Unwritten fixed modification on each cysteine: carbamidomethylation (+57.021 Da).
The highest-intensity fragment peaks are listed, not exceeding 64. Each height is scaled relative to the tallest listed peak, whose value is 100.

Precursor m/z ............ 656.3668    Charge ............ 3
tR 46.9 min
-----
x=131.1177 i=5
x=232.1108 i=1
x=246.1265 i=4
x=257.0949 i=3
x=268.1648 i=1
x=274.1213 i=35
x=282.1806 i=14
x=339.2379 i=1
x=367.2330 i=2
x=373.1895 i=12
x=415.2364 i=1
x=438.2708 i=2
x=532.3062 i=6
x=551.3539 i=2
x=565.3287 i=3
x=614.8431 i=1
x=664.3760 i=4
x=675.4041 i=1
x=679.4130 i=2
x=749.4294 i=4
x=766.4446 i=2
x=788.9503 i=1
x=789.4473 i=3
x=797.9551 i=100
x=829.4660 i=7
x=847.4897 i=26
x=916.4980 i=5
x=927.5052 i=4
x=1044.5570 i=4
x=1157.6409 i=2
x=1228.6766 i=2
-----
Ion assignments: 829.4660 is y7 | 415.2364 is y7^2 | 916.4980 is y8 | 1044.5570 is y9 | 1157.6409 is y10 | 1228.6766 is y11 | 614.8431 is y11^2 | 664.3760 is y12^2 | 749.4294 is y14^2 | 797.9551 is y15^2 | 532.3062 is y15^3 | 847.4897 is y16^2 | 565.3287 is y16^3 | 927.5052 is y17^2 | 274.1213 is b2 | 373.1895 is b3 | 788.9503 is y15-H2O^2 | 789.4473 is y15-NH3^2 | 246.1265 is a2 | 268.1648 is int(PGI) | 367.2330 is int(VPGI) | 438.2708 is int(PGIVA) | 551.3539 is int(PGIVAL)
What it could be: {"LCVPGIVALQSPPNKAFR": "99%"}
Modified residues: only the fixed ones
Calculated mass: 1966.0822 Da
Error: -1.9 ppm
Share of listed intensity explained: 89%
Measured neutral mass: 1966.079 Da

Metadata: Sample details: run type: standard. Ion dissociation was performed by HCD. Material: synthetic peptides.